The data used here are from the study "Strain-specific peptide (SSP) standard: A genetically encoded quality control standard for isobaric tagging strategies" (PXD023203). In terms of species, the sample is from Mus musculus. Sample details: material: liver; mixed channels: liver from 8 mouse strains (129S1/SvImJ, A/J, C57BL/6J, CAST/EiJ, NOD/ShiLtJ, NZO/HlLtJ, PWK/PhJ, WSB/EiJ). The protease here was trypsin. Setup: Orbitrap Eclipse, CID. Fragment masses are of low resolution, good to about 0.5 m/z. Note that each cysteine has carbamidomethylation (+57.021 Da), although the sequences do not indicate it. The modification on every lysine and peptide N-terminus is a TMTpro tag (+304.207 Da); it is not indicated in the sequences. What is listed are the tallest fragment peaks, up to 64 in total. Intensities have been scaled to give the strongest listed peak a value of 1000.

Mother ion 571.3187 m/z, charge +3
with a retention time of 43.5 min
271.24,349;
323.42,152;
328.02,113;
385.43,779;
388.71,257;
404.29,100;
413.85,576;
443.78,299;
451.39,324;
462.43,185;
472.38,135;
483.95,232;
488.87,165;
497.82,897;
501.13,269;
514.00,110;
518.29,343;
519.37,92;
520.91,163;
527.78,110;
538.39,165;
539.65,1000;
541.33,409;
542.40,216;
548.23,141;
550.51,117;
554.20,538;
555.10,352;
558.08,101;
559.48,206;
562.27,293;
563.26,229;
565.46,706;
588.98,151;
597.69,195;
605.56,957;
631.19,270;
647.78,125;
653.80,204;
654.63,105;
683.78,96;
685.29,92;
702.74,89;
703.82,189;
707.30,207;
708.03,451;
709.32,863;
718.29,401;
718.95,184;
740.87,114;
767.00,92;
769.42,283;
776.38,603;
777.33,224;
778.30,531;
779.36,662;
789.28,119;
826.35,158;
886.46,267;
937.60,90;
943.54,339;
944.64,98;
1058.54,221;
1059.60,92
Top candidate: VHLDGPALSSQQR [99%]
Modified residues: only the fixed ones
Elemental formula: C67[13C]7H123N21[15N]2O23
Precursor mass error: +0.3 ppm
Explained intensity: 40%
Source protein: Thymidine phosphorylase (Tymp, Q99N42)
Observed mass: 1710.934 Da
Assigned peaks: 271.24: b(2)++; 385.43: b(4)++; 404.29: b(1)+; 413.85: b(5)++; 443.78: y(8)++; 462.43: b(6)++; 472.38: y(9)++; 488.87: b(7)-H2O++; 497.82: b(7)++; 518.29: y(4)+; 519.37: y(4)+ isotope; 541.33: b(2)+; 554.20: b(8)++; 565.46: p-H2O+++; 588.98: b(9)-H2O++; 718.29: y(6)+; 769.42: b(4)+ or b(12)++; 886.46: y(8)+; 943.54: y(9)+; 944.64: y(9)+ isotope; 1058.54: y(10)+; 1059.60: y(10)+ isotope